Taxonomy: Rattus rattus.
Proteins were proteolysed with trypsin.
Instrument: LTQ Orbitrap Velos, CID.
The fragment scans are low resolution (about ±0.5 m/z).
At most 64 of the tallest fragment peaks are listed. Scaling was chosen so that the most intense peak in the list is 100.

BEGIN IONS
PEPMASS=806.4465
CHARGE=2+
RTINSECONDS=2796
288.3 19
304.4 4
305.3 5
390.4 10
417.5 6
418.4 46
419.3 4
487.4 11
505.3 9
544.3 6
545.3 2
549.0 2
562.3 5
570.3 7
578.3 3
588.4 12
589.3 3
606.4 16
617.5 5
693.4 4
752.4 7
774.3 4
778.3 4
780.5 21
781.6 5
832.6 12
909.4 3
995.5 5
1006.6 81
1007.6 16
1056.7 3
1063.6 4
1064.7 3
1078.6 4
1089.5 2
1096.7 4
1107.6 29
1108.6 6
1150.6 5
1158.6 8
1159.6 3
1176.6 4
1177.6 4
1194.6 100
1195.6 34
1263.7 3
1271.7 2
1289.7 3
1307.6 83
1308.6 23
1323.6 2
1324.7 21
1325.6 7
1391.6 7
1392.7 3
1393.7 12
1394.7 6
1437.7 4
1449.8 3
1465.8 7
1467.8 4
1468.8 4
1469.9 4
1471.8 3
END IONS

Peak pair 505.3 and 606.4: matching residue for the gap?
It works out to 101.1, which fits threonine (T) (residue mass 101.0).

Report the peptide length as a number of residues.
Length: 11 residues.

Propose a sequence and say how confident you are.
(+304.21)-LSTPEYTVELR (very strong, 99%)

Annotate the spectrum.
288.3 (y2); 390.4 (a1); 418.4 (b1); 419.3 (b1 13C); 487.4 (b2-H2O); 505.3 (b2); 578.3 (a3); 588.4 (b3-H2O); 589.3 (b3-H2O 13C); 606.4 (b3); 617.5 (y5); 780.5 (y6); 781.6 (y6 13C); 832.6 (b5); 909.4 (y7); 995.5 (b6); 1006.6 (y8); 1007.6 (y8 13C); 1078.6 (b7-H2O); 1089.5 (y9-H2O); 1096.7 (b7); 1107.6 (y9); 1108.6 (y9 13C); 1176.6 (y10-H2O); 1194.6 (y10); 1324.7 (b9); 1325.6 (b9 13C); 1437.7 (b10)

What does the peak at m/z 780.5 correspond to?
The identity of the m/z 780.5 peak is y6: the last 6 residues (YTVELR), charge 1+.